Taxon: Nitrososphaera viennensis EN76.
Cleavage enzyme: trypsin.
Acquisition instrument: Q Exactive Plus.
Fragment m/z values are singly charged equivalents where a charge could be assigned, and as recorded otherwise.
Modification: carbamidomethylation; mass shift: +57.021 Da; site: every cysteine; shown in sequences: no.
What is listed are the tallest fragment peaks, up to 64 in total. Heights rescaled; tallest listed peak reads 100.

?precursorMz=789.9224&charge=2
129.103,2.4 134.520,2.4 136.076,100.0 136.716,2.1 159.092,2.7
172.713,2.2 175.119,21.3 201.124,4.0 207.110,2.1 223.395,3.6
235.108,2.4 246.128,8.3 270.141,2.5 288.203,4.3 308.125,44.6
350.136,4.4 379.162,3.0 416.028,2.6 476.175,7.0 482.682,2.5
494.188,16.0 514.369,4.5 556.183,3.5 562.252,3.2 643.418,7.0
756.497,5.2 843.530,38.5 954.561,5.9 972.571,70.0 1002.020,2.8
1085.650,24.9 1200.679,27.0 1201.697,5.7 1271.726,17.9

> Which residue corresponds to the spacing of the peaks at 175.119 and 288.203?
The peaks are 113.084 apart, matching leucine or isoleucine (L/I) with residue mass 113.084.

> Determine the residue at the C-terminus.
R = arginine.

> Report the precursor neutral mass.
The value is 1577.830 Da, the product of (m/z − 1.00728) and 2.

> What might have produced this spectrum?
1. SGYADIESIELLIR - 0.99

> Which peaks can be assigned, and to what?
175.119: y1
288.203: y2
514.369: y4
643.418: y5
756.497: y6
843.530: y7
972.571: y8
1085.650: y9
1200.679: y10
1271.726: y11
308.125: b3
379.162: b4
494.188: b5
954.561: y8-18
476.175: b5-18
201.124: internal-SI
235.108: internal-YA
350.136: internal-YAD
136.076: immonium Y